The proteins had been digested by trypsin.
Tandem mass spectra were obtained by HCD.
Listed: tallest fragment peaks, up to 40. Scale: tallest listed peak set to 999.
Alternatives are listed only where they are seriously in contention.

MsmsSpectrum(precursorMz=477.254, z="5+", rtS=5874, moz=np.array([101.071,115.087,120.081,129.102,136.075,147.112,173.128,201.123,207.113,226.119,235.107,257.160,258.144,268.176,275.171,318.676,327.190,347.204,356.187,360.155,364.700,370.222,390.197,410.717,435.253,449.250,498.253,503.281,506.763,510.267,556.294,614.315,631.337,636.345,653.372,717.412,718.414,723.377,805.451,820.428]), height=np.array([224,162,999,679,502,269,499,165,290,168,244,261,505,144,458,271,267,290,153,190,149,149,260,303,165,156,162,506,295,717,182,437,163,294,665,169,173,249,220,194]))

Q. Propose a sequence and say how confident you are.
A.
* KRPVGDPFDVKTEQGPQIDQK | 0.99

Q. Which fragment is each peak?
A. 147.11 [y(1)], 275.17 [y(2)], 390.20 [y(3)], 503.28 [y(4)], 631.34 [y(5)], 364.70 [y(6)²⁺], 653.37 [b(6)], 327.19 [b(6)²⁺], 449.25 [b(8)²⁺], 506.76 [b(9)²⁺], 556.29 [b(10)²⁺], 129.10 [y(1)-H2O], 257.16 [y(2)-H2O], 258.14 [y(2)-NH3], 614.32 [y(5)-NH3], 356.19 [y(6)-NH3²⁺], 268.18 [b(2)-NH3], 318.68 [b(6)-NH3²⁺], 498.25 [b(9)-NH3²⁺], 226.12 [int. PQ], 360.16 [int. DPF], 101.07 [imm. Q], 120.08 [imm. F]